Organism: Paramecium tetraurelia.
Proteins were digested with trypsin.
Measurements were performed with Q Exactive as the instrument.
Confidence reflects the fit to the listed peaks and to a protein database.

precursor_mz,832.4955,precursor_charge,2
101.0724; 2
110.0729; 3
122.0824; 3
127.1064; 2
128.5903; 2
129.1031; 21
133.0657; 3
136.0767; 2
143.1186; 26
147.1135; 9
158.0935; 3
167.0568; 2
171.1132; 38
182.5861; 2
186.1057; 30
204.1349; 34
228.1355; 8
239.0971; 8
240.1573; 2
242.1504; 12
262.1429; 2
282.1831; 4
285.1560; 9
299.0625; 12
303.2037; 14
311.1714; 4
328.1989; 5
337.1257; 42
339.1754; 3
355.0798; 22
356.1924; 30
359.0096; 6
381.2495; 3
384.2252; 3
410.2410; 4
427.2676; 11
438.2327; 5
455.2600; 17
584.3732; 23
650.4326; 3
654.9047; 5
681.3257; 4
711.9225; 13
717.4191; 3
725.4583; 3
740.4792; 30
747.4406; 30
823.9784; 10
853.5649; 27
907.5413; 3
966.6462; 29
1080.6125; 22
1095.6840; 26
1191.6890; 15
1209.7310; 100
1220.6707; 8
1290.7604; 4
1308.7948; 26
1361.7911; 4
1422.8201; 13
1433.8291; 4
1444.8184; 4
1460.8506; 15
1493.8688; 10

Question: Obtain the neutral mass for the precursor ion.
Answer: With 1.00728 as the proton mass, (m/z − 1.00728) × 2 = 1662.976 Da.

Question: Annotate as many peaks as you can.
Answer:
129.10: y1-H2O+
143.12: a2+
147.11: y1+
171.11: b2+
204.13: y2+
242.15: b3+
282.18: int PAL
285.16: int VAN
303.20: y3+
328.20: a4+
356.19: b4+
381.25: int PALV
384.23: int VANV
427.27: a5+
438.23: b5-NH3+
455.26: b5+
584.37: y6+
654.90: y12++
681.33: b7-NH3+
711.92: y13++
740.48: y7+
747.44: y14++
823.98: precursor-NH3++
853.56: y8+
966.65: y9+
1080.61: b10+
1095.68: y10+
1209.73: y11+
1308.79: y12+
1361.79: b13+
1422.82: y13+
1460.85: b14+
1493.87: y14+

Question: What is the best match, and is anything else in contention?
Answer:
1. AVANVNEIIRPALVGK | 99%

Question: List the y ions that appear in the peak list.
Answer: y1, y2, y3, y6, y7, y8, y9, y10, y11, y12, y13 and y14.